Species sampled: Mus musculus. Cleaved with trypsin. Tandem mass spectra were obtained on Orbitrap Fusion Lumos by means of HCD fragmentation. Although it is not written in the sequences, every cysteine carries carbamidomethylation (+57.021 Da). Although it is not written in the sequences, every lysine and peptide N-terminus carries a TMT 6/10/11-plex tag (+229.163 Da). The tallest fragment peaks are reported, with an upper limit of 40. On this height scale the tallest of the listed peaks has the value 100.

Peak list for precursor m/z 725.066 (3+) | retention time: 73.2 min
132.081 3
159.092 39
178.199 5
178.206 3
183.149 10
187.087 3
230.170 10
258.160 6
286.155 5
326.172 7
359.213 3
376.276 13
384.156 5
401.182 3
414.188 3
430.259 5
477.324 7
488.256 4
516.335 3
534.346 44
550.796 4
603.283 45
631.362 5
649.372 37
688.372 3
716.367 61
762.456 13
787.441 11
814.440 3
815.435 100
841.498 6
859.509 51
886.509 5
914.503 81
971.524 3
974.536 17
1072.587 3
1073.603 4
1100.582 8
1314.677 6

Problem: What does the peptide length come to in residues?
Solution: Number of residues: 15.

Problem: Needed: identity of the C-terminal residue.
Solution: Lysine (K)

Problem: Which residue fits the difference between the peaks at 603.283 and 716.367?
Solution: The gap equals 113.084 and corresponds to leucine or isoleucine (L/I), which has a residue mass of 113.084.

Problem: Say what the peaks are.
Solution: 159.092 = imm. W, 230.170 = tag ion, 258.160 = internal-VW-CO, 286.155 = internal-VW, 326.172 = internal-DPL, 359.213 = b1, 376.276 = y1, 401.182 = internal-WVD, 430.259 = y6^2+, 477.324 = y2, 488.256 = b2, 516.335 = y3-H2O, 534.346 = y3, 603.283 = b3, 631.362 = y4-H2O, 649.372 = y4, 688.372 = a4, 716.367 = b4, 762.456 = y5, 787.441 = a5, 815.435 = b5, 841.498 = y6-H2O, 859.509 = y6, 886.509 = a6, 914.503 = b6, 974.536 = y7, 1072.587 = a7, 1073.603 = y8, 1100.582 = b7, 1314.677 = b9

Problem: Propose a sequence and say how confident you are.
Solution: EEDLVVWVDPLDGTK
Chance of being right: 99%

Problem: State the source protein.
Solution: 3'(2'),5'-bisphosphate nucleotidase 1 (Bpnt1, Q9Z0S1), residues 109 to 123.

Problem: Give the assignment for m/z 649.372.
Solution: m/z 649.372, ion y4, the last 4 residues (DGTK), charge 1+.